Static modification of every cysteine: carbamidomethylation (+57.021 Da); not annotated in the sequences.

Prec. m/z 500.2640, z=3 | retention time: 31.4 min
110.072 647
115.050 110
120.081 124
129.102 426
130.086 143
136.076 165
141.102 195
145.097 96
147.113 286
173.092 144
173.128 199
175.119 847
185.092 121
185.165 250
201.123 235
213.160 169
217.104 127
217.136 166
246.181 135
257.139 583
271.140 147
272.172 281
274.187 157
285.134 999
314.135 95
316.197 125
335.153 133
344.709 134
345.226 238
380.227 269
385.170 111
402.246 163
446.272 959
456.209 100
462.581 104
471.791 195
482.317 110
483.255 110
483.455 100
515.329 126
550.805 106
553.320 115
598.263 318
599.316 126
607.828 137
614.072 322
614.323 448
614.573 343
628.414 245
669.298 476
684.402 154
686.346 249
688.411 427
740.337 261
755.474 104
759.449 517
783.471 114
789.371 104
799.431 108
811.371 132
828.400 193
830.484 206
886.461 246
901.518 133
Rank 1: HFPSEAAAK[GG]TAVR [99%]
Molecular formula: C65H103N21O20
Explained intensity: 55%
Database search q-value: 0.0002
Observed mass: 1497.770 Da
Interpreted peaks: y1 +R 175.119 | y2 +V 274.187 | y3 +A 345.226 | y4 +T 446.272 | y5 +K[GG] 688.411 | y5++ 344.709 | y6 +A 759.449 | y6++ 380.227 | y7 +A 830.484 | y8 +A 901.518 | y11++ +PSE 607.828 | b2 +HF 285.134 | b5 +PSE 598.263 | b6 +A 669.298 | b6++ 335.153 | b7 +A 740.337 | b8 +A 811.371 | y11-NH3++ 599.316 | a2 257.139 | internal TA-CO 145.097 | internal TA 173.092 | internal PS 185.092 | internal PSE 314.135 | internal PSEA 385.170 | internal PSEAA 456.209 | H immonium 110.072 | F immonium 120.081

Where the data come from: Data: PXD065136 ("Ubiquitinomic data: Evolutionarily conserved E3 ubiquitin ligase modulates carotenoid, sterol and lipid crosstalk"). The origin of the sample is Phaffia rhodozyma. Proteins were extracted from 12 h cultures in urea buffer, alkylated with iodoacetamide, digested with trypsin and desalted on C18. K-ε-GG peptides were enriched by antibody. Analysis used nanoLC C18 on a Q Exactive HF-X in positive mode, DDA top20 with HCD. The sample: strain: CBS 6938; genotype: wild type; material: cells; time: 12 h culture; extract: K-ε-GG ubiquitin remnant peptide enrichment. Digestion: trypsin. Recorded with HCD fragmentation (instrument: Q Exactive HF-X).